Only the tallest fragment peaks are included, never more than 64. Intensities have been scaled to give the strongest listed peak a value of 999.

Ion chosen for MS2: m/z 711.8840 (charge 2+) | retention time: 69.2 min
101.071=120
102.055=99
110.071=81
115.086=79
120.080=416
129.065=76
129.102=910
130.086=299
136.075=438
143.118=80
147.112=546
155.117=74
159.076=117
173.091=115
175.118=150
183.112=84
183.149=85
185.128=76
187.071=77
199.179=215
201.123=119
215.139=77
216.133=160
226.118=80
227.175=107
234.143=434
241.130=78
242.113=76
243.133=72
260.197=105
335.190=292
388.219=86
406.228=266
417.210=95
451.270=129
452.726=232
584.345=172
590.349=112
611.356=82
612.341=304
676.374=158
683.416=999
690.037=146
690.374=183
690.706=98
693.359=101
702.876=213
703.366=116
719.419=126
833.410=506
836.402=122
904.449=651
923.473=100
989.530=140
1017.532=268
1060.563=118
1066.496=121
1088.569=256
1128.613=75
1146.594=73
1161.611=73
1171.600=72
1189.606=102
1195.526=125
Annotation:
120.08  immonium F
129.10  y1-H2O
130.09  y1-NH3
147.11  y1
159.08  internal-AD-CO
173.09  internal-AT
185.13  internal-AI
187.07  internal-AD
215.14  internal-Q[Deamidated]L-CO
216.13  y2-H2O
234.14  y2
241.13  b2-NH3
243.13  internal-Q[Deamidated]L
335.19  y3
388.22  y4-H2O
406.23  y4
417.21  b7 2+
452.73  b8 2+
590.35  y6
702.88  prec-H2O 2+
703.37  prec-NH3 2+
833.41  b7
904.45  b8
923.47  y9
989.53  a9
1017.53  b9
1088.57  b10
1171.60  b11-H2O
1189.61  b11
Suggested sequence: TRQ[Deamidated]LFADAIATSK
Chance of being right: 45%
Next best: TRQ[Deamidated]IFADAIATSK 45%
I/L variants: identical fragment masses.
Neutral mass: 1421.753 Da

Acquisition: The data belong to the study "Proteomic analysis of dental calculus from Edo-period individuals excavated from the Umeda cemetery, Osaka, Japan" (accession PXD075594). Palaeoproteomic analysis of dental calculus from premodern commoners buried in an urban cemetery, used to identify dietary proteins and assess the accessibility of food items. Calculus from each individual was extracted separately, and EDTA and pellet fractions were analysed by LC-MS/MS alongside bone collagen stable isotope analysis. Conditions of this sample: organism: Homo sapiens; material: dental calculus (archaeological). Enzymatic digestion was performed using trypsin. Mass spectrometer Q Exactive Plus, fragmentation HCD.